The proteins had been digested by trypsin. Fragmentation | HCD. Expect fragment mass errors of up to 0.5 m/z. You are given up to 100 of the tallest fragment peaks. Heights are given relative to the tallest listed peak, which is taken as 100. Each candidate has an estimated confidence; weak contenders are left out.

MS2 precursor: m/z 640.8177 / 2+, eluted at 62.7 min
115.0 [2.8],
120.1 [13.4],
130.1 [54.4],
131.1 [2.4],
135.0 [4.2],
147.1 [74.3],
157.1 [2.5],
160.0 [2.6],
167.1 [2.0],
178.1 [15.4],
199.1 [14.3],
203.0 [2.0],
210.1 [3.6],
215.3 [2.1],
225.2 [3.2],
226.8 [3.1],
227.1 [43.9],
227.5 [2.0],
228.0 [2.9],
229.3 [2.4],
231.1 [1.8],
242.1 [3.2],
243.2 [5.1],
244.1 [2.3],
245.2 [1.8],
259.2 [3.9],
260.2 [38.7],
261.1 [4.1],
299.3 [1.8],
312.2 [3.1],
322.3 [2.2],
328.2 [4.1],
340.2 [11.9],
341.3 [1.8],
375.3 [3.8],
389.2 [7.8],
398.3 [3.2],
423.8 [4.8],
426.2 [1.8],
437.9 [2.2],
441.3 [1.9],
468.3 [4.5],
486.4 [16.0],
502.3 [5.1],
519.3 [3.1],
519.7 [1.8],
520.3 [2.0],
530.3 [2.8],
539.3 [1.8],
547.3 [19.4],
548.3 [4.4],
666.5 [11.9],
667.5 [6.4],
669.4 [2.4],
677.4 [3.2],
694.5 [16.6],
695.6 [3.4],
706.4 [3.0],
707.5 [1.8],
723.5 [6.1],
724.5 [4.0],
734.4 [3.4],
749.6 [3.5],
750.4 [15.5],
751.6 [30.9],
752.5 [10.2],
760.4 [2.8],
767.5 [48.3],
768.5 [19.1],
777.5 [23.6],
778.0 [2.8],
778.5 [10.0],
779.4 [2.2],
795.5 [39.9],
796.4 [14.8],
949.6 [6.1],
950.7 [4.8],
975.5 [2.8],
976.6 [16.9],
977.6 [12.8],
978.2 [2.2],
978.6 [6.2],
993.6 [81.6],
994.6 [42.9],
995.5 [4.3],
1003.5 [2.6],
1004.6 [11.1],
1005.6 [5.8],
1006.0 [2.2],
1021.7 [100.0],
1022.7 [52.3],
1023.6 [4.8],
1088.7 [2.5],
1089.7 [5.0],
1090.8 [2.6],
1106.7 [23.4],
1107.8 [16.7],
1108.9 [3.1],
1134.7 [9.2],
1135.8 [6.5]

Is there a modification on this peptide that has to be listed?
No, none to report.

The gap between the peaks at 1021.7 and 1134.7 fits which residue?
Difference 113.0, in line with leucine or isoleucine (L/I) (residue mass 113.1).

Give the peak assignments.
- immonium F, 120.1
- y1, 147.1
- y2-NH3, 243.2
- y2, 260.2
- y3, 389.2
- y4-H2O, 468.3
- y4, 486.4
- b5-NH3, 530.3
- b5, 547.3
- b5 13C, 548.3
- a6, 666.5
- b6-NH3, 677.4
- b6, 694.5
- b6 13C, 695.6
- y6, 734.4
- b7-H2O, 777.5
- b7, 795.5
- b7 13C, 796.4
- b9-H2O, 1003.5
- b9-NH3, 1004.6
- b9-NH3 13C, 1005.6
- b9, 1021.7
- b9 13C, 1022.7
- a10 or y10-H2O, 1106.7
- b10, 1134.7
- b10 13C, 1135.8

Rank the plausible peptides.
RFGGEFTPELQ, probability 99%

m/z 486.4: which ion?
m/z 486.4 is y4: the last 4 residues (PELQ), charge 1+.